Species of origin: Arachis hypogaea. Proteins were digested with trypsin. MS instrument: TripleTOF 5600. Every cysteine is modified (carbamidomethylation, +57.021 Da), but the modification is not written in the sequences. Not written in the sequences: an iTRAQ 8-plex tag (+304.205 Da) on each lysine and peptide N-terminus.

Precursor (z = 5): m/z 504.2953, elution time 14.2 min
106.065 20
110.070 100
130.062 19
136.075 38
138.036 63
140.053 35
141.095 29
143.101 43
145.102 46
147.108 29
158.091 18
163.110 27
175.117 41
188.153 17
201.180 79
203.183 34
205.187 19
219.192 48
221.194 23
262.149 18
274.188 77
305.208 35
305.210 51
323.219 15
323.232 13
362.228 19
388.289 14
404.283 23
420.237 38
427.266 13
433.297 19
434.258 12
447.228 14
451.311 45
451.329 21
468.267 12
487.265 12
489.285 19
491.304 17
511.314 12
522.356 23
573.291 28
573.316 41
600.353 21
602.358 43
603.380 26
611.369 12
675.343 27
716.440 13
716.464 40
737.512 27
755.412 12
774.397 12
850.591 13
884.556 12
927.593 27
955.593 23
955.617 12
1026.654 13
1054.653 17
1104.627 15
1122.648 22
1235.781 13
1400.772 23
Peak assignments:
274.188 y2
305.210 whole tag
175.117 y1
573.291 y5
927.593 a7
404.283 b1
955.593 b7
1122.648 b16 2+
158.091 y1-NH3
1054.653 b8
884.556 b6
611.369 b12 3+
Likeliest peptide: VIRPGGAVETDKLPSDVR, probability 0.90
Formula: C96[13C]14H189N31[15N]2O33
Share of listed intensity explained: 20%
Organism: Arachis hypogaea
Measured neutral mass: 2516.440 Da
Residues the ladder does not order: I2-G6, E9-K12, P14-D16